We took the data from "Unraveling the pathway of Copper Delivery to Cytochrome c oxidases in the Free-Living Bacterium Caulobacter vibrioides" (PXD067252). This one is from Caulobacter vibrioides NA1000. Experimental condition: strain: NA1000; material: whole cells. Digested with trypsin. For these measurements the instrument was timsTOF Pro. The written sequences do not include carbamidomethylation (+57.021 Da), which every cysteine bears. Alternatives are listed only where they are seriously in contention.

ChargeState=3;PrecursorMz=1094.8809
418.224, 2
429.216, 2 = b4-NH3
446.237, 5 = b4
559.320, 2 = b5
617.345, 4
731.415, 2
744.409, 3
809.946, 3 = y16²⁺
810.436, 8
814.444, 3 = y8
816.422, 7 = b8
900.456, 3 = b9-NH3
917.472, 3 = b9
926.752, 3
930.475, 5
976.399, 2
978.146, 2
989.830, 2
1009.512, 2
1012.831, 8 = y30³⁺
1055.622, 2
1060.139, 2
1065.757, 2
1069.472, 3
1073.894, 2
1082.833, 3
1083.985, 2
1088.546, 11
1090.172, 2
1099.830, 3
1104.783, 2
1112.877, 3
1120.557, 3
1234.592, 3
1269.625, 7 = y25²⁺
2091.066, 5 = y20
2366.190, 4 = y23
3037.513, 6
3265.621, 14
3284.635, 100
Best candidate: FVAQIDAATGAM[+15.9949]GWTQPTSTPIHAAPTVVDGR
Estimated confidence: 0.90
Modifications: oxidation on M12 | Formula: C144H224N40O46S | Precursor mass error: +2.1 ppm | Explained intensity: 21% | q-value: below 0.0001 | Neutral mass: 3281.621 Da | Order not fixed by the main ion series: F1-V2, A3-Q4, D6-A7, G10-M12, G13-Q16, P17-A24, A25-R32